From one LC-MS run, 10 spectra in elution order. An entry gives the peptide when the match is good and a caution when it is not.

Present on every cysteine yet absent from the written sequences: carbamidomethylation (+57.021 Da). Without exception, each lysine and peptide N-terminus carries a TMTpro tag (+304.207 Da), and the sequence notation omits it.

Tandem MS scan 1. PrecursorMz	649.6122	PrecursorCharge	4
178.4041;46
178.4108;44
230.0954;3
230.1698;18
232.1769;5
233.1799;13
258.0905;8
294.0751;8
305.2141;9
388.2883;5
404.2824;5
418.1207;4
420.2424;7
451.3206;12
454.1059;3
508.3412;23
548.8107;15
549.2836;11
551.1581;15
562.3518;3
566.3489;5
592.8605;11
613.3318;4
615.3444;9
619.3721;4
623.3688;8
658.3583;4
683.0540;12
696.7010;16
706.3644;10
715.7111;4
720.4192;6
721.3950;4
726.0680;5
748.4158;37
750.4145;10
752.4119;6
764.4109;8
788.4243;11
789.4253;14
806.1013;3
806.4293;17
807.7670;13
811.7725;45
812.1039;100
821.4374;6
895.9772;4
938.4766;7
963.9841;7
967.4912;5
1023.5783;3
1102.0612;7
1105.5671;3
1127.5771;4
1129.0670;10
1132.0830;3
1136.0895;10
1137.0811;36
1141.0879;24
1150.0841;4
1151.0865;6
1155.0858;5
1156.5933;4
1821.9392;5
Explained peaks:
451.3206 → y1
508.3412 → y2
623.3688 → y3
752.4119 → y4
938.4766 → y6
750.4145 → y8(2+)
683.0540 → y10(3+)
721.3950 → y11(3+)
549.2836 → b2
548.8107 → b4(2+)
613.3318 → b5(2+)
615.3444 → b8(3+)
658.3583 → b9(3+)
696.7010 → b10(3+)
715.7111 → b11(3+)
305.2141 → tag ion
First choice: EDKDEKGEEDGK, probability 0.98

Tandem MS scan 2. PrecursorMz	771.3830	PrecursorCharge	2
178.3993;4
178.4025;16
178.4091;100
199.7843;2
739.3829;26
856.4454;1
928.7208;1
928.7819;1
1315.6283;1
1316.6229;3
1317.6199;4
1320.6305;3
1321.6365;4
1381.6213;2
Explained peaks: none
First choice: no peptide assigned

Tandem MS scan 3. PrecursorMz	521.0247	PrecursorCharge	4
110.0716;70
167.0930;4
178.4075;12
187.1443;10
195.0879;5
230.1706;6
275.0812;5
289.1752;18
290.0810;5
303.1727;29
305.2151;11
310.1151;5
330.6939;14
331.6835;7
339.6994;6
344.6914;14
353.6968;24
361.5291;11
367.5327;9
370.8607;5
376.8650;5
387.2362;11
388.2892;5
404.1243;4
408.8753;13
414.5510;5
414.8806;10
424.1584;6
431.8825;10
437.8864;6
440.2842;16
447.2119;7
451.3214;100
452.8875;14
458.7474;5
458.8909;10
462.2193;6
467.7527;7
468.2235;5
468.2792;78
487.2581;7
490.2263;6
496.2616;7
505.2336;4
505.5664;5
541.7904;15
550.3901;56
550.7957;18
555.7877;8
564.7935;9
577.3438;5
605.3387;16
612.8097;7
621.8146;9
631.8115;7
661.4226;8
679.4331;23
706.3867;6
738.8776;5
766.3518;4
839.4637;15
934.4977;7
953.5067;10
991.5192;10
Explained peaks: none
First choice: no reliable match

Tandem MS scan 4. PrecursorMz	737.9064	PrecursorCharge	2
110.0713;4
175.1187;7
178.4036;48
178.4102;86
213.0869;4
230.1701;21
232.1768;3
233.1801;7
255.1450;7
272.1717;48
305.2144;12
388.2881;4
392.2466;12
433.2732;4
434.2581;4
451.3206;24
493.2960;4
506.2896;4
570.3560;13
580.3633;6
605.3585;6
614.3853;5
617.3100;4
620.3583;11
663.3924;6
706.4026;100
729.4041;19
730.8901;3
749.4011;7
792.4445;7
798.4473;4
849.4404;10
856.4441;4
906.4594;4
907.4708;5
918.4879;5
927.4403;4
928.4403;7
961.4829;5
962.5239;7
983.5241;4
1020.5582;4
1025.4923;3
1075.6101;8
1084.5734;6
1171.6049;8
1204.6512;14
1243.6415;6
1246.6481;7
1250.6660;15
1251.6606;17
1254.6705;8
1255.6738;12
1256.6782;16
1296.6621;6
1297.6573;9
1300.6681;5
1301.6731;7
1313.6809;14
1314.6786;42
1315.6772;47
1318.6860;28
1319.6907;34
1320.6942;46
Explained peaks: none
First choice: no reliable match

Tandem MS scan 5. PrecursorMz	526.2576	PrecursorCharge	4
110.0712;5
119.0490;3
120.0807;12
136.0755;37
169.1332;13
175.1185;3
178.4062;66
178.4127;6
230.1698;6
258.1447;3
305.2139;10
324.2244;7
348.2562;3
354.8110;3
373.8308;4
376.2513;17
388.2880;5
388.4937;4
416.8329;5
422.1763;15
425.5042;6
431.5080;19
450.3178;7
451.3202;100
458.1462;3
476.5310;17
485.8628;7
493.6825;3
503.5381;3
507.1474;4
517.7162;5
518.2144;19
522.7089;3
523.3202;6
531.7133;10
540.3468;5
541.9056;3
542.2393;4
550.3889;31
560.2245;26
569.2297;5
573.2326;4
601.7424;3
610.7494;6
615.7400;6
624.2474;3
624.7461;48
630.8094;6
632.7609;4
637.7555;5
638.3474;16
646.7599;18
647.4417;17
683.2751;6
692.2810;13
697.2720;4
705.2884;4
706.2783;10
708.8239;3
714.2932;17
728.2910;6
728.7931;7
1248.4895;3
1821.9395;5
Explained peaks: none
First choice: unidentified

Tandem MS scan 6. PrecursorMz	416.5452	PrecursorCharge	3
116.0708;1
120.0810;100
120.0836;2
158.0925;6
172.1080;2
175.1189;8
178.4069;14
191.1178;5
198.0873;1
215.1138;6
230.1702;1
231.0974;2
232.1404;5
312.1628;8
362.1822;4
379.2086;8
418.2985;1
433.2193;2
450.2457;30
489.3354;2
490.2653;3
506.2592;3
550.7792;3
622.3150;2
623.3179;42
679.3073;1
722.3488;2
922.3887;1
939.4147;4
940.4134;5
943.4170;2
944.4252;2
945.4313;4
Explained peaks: none
First choice: unassigned

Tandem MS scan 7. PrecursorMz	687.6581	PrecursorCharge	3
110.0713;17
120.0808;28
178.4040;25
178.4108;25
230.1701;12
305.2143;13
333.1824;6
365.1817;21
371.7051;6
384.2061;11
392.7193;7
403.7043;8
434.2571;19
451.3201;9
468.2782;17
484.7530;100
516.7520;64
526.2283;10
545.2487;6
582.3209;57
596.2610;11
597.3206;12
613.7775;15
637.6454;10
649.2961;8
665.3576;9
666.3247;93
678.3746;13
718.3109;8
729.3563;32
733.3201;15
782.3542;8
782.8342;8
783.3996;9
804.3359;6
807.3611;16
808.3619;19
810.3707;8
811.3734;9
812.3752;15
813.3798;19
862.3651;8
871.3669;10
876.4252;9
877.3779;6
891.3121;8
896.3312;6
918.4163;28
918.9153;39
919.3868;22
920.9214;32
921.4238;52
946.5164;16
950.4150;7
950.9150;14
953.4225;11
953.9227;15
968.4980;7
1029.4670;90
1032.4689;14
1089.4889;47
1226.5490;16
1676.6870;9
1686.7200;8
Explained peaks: none
First choice: not identified

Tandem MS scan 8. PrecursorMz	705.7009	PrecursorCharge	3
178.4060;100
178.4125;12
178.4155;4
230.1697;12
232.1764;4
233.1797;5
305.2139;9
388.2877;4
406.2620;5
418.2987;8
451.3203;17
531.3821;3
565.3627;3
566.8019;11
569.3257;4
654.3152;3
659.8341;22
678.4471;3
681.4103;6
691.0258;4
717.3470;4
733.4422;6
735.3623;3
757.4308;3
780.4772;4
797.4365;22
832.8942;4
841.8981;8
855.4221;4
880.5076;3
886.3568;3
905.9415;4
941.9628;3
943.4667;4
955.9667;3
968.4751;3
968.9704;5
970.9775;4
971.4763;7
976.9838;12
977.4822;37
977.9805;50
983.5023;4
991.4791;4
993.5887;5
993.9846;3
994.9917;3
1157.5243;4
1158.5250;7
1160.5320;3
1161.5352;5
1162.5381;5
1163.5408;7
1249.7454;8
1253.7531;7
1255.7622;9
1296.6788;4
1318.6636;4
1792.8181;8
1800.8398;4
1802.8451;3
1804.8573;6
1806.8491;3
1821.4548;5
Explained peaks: none
First choice: unassigned

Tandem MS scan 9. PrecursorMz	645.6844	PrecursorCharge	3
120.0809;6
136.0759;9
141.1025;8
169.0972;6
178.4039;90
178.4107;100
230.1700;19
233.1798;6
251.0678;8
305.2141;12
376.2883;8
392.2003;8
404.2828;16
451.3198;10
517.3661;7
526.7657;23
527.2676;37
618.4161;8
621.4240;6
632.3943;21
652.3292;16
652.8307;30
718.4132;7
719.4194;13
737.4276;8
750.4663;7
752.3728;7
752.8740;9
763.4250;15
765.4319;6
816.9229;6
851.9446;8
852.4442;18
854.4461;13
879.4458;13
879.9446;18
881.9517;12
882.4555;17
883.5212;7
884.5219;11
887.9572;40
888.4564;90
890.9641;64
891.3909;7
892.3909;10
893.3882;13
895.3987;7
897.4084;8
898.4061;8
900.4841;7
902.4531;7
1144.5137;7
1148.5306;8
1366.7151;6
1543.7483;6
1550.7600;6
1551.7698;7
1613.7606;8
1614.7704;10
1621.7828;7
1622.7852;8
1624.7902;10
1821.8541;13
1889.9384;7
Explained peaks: none
First choice: none found

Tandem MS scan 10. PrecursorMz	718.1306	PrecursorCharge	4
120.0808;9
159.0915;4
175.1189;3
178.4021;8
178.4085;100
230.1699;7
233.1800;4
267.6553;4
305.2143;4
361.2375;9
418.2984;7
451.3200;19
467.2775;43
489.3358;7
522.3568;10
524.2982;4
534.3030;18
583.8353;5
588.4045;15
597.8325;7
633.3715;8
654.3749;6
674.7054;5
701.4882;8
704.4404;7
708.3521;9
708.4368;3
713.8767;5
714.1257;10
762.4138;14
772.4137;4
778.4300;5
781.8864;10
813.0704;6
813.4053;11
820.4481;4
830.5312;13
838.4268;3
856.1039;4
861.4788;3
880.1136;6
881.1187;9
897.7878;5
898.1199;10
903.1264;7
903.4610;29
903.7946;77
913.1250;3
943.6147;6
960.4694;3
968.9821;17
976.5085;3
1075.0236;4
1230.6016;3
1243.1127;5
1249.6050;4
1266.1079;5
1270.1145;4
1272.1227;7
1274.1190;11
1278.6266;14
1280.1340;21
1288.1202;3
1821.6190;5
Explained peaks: none
First choice: none found

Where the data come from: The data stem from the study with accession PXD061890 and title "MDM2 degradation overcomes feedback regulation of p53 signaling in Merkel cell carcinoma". Biological source: Homo sapiens. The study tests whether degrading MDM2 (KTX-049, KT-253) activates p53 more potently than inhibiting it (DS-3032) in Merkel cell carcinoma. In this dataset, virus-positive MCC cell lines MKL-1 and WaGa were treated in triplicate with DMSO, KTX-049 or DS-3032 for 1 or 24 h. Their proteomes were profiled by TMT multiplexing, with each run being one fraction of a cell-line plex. The proteins underwent trypsin digestion. Tandem mass spectra were obtained on Orbitrap Fusion Lumos by means of HCD fragmentation.